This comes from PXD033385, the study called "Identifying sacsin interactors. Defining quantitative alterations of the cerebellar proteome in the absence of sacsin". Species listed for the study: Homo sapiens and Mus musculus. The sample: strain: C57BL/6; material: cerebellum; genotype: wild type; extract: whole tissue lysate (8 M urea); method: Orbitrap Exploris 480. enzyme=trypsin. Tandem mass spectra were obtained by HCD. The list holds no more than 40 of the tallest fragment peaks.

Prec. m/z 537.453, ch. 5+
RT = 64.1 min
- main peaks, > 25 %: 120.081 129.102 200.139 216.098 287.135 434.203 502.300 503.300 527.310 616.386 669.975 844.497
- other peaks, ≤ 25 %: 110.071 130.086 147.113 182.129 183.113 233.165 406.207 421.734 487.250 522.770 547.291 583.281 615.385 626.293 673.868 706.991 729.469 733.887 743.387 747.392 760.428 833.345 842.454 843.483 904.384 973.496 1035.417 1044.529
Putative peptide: SQAFIEMETREDAMAMVDHCLKK
Confidence: 0.99
Alternatives: none close
Mods: none | Calculated mass: 2682.2274 Da | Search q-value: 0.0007 | Measured neutral mass: 2682.229 Da
Marked peaks: y1+ 147.113; y6+ 743.387; y7+ 842.454; y7++ 421.734; y8+ 973.496; y8++ 487.250; y9+ 1044.529; y9++ 522.770; y15+++ 583.281; y16+++ 626.293; y17+++ 669.975; b2+ 216.098; b3+ 287.135; b4+ 434.203; b5+ 547.291; y1-H2O+ 129.102; y1-NH3+ 130.086; a4+ 406.207; imm. H 110.071; imm. F 120.081